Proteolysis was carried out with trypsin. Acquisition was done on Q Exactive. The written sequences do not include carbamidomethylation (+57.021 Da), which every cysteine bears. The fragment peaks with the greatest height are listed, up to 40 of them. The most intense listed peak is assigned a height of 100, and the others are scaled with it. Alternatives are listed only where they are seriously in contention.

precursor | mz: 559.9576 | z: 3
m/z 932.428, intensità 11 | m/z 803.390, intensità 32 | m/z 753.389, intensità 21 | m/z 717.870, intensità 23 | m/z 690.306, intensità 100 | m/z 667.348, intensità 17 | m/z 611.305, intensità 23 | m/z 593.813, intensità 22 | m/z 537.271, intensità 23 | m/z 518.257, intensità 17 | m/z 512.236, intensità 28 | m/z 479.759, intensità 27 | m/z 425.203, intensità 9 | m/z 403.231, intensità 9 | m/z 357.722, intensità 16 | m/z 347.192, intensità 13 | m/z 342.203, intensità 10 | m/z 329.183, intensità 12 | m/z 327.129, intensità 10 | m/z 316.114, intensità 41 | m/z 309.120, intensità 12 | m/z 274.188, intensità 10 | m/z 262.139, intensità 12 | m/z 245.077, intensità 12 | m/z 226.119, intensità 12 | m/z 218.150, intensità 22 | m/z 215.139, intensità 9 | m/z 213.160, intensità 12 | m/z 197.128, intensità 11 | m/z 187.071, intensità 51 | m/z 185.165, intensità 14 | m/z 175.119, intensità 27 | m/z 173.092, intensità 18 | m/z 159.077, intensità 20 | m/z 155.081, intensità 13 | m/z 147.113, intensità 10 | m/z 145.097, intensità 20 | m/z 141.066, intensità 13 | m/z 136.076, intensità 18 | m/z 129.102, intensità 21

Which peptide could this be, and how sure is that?
ATATFLN[Deamidated]EDKSPARR, secure, 98%

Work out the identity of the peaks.
145.097: a2
155.081: b2-H2O
173.092: b2
175.119: y1
226.119: b3-H2O
357.722: y6++
479.759: y8++
537.271: y9++
593.813: y10++
667.348: y11++
717.870: y12++
753.389: y13++

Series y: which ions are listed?
y1, y6, y8, y9, y10, y11, y12 and y13.

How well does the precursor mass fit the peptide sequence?
With a calculated m/z of 559.9567, the error comes to +1.7 ppm.

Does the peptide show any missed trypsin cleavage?
It contains 2, located after K10 and R14.